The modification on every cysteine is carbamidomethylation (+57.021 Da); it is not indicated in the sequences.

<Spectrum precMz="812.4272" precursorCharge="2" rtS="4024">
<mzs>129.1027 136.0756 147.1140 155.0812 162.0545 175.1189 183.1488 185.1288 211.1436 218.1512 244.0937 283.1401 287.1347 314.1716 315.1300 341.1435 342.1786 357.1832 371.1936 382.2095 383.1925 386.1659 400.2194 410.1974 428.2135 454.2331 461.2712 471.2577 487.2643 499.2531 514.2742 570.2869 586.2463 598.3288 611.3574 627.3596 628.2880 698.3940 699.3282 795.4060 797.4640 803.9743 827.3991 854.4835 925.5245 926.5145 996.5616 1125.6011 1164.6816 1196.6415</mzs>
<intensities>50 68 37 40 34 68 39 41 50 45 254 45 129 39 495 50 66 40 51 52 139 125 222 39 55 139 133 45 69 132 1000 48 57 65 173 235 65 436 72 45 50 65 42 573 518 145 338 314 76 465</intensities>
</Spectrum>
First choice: AGDAIAEAAGVALPGQGR [confident]
Theoretical neutral mass: 1622.8376 Da | Precursor error: +1.4 ppm | Explained intensity: 77% | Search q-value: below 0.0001 | Stretches of unproven order: A1-D3, P14-G17
Explained peaks:
| m/z | ion |
|---|---|
| 175.1189 | y1 |
| 514.2742 | y5 |
| 627.3596 | y6 |
| 698.3940 | y7 |
| 797.4640 | y8 |
| 854.4835 | y9 |
| 925.5245 | y10 |
| 996.5616 | y11 |
| 1125.6011 | y12 |
| 1196.6415 | y13 |
| 244.0937 | b3 |
| 315.1300 | b4 |
| 428.2135 | b5 |
| 499.2531 | b6 |
| 628.2880 | b7 |
| 699.3282 | b8 |
| 827.3991 | b10 |
| 287.1347 | a4 |
| 400.2194 | a5 |
| 471.2577 | a6 |
| 155.0812 | int PG |
| 183.1488 | int LP-28 |
| 185.1288 | int AI |
| 211.1436 | int LP |
| 283.1401 | int PGQ |
| 314.1716 | int IAE |
| 371.1936 | int DAIA |

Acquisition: The sample was sourced from Paracoccus denitrificans PD1222. Sample conditions: strain: PD1222; material: cells; time: mid-exponential phase; extract: SDS lysate, tryptic peptides (SP3). Protein cleavage by trypsin. Acquisition was done on Q Exactive.